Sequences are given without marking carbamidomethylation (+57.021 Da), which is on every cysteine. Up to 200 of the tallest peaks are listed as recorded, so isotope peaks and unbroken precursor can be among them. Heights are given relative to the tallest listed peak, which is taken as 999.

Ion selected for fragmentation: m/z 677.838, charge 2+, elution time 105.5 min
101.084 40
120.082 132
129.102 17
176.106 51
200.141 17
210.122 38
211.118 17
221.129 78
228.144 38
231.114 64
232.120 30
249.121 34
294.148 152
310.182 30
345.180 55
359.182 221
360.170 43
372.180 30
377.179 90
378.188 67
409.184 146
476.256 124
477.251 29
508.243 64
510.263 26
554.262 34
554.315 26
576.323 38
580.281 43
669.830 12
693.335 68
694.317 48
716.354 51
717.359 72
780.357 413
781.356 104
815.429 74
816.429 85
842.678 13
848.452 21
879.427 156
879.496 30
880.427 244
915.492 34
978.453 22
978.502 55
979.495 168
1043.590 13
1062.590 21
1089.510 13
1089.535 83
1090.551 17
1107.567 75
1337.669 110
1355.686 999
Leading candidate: KAFESNAVDVM(ox)K
Posterior probability: 0.90
Competing matches: none close
PTMs: oxidation on M11
Elemental formula: C58H95N15O20S
Identified fragments: 120.082 -> immonium F, 129.102 -> y1-H2O, 200.141 -> b2, 294.148 -> y2, 476.256 -> b4, 508.243 -> y4, 815.429 -> y8-CH4SO, 879.427 -> y8

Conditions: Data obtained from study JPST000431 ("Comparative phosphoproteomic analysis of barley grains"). Sample conditions: organism: Hordeum vulgare; material: seed embryo; extract: phosphopeptide enrichment (HAMMOC). Proteolysis: trypsin. Spectrometer: TripleTOF 5600.